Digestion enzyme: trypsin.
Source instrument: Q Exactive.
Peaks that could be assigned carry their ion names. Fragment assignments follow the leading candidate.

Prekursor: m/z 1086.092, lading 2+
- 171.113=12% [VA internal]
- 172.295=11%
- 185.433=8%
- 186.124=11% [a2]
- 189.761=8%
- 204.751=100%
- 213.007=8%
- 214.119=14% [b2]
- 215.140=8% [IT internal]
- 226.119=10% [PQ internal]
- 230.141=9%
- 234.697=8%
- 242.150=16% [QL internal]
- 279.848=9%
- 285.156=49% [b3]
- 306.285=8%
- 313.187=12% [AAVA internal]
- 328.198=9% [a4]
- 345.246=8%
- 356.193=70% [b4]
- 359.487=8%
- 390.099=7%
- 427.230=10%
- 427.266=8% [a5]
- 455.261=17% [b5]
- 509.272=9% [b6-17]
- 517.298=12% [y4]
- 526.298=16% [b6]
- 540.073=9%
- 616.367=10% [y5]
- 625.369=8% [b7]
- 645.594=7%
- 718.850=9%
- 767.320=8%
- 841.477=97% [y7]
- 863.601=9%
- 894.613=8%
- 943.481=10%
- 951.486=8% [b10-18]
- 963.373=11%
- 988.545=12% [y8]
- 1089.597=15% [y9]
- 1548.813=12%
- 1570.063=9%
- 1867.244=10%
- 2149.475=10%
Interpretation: NVAAVAVETNITFPQVEQLK
Posterior probability: 99%
Modifications: none
Elemental formula: C97H159N25O31
Monoisotopic mass: 2170.1634 Da
Explained intensity: 58%
Bonds covered: 11 of 19
Precursor neutral mass: 2170.169 Da
Order not fixed by the main ion series: N1-V2, E8-I11, P14-Q15, E17-K20